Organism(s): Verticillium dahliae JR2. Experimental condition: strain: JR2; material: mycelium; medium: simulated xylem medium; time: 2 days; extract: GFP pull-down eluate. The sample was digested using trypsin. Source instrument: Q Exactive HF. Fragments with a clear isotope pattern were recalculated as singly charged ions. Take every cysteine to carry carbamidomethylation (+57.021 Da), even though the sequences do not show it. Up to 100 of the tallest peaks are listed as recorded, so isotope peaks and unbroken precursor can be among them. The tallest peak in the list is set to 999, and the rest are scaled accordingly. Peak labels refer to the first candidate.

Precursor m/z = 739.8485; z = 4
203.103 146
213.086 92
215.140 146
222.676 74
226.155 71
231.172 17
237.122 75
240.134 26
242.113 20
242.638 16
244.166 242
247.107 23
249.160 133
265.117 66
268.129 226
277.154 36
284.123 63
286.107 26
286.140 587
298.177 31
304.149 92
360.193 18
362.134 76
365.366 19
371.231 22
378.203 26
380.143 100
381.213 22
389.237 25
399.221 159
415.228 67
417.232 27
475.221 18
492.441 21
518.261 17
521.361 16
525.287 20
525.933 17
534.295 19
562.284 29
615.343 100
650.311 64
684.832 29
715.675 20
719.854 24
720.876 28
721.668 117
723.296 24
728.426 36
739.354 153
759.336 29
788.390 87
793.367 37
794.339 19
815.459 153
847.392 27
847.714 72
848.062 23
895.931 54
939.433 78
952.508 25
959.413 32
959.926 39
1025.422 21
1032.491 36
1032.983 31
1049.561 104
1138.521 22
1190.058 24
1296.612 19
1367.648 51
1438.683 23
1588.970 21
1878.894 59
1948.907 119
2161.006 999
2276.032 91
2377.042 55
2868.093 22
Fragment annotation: y2 +PK (244.166); y4 +GN (415.228); y6 +SL (615.343); y7 +L (728.426); y8 +S (815.459); y9 +H (952.508); y10 +P (1049.561); y10²⁺ (525.287); y12 +CS (1296.612); y13 +A (1367.648); y14 +A (1438.683); y14²⁺ (719.854); y15²⁺ +H (788.390); y15³⁺ (525.933); y17²⁺ +SQ (895.931); y18²⁺ +S (939.433); y19 +A (1948.907); y19³⁺ (650.311); y20²⁺ +D (1032.491); y21 +P (2161.006); y22 +D (2276.032); y22²⁺ (1138.521); y22³⁺ (759.336); y23 +T (2377.042); y24³⁺ +Y (847.392); b2 +TT (203.103); b3 +T (304.149); b4 +L (417.232); b24³⁺ (848.062); y2-H2O (226.155); b3-H2O (286.140); b4-H2O (399.221); b5-H2O (562.284); a4 (389.237); internal-DP (213.086); internal-TL (215.140); internal-YT-CO (237.122); internal-YT-H2O (247.107); internal-LY-CO (249.160); internal-YT (265.117); internal-LY (277.154); internal-PDA (284.123); internal-TLY-H2O (360.193); internal-YTD-H2O (362.134); internal-TLY (378.203); internal-YTD (380.143)
Potential peptides:
1) TTTLYTDPDASSQHAACSPHSLSLGNPK	0.99
Chemical formula: C124H194N36O46S; Calculated monoisotopic mass: 2955.3669 Da; Precursor mass error: -0.7 ppm; Backbone bonds with an ion: 21 of 27; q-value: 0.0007; Observed mass: 2955.365 Da